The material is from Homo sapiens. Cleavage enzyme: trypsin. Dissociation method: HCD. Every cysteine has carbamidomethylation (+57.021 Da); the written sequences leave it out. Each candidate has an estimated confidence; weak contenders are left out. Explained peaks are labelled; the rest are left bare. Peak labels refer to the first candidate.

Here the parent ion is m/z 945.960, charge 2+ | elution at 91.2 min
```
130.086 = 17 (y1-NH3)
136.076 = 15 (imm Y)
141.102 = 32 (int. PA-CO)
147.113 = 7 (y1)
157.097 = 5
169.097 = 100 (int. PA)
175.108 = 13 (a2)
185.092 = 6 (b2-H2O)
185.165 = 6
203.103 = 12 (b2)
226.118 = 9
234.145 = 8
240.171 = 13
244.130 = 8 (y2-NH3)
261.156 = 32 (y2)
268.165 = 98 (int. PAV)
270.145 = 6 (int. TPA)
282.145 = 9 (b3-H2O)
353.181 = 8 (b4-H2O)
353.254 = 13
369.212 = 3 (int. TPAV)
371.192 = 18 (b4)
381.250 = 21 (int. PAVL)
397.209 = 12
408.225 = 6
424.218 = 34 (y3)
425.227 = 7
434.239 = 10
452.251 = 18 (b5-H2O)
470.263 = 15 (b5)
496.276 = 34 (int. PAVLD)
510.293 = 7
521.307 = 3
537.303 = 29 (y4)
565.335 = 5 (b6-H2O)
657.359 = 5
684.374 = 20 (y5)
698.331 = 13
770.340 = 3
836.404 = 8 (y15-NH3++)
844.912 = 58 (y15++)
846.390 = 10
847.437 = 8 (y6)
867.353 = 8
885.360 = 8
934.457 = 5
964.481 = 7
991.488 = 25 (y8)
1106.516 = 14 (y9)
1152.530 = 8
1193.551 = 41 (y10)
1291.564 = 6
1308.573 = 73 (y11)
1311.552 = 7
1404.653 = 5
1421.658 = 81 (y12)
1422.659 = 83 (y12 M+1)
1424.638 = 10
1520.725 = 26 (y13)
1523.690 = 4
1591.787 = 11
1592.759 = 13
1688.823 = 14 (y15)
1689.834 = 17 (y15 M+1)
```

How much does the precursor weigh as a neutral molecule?
Result 1889.905 Da; calc: (m/z − 1.00728) × 2.

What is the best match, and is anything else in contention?
- TTPAVLDSDGSYFLYNK [0.99]

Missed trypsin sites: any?
Zero missed sites.